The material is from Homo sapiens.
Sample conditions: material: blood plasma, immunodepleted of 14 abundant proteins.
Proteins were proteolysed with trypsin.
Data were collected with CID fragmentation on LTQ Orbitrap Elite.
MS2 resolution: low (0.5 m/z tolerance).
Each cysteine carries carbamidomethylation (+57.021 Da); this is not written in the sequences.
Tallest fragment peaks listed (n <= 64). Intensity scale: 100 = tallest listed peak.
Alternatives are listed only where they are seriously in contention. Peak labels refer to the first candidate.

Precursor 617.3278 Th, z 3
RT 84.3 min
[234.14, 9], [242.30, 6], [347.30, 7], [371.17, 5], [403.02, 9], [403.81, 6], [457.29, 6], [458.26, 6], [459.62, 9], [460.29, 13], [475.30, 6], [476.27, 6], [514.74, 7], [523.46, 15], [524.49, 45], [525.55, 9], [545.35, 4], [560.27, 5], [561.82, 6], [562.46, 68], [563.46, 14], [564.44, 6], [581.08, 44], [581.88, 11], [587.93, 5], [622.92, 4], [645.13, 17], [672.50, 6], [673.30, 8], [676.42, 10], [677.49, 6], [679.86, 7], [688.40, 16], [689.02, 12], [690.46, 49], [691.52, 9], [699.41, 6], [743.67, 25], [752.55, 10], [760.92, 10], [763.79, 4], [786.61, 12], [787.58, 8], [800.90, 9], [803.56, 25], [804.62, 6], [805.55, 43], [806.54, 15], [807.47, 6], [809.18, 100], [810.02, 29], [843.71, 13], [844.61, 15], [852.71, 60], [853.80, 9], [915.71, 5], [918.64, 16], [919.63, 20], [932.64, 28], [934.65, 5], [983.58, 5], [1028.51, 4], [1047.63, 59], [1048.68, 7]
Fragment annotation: no ion series assigned
Plausible peptides: no confident match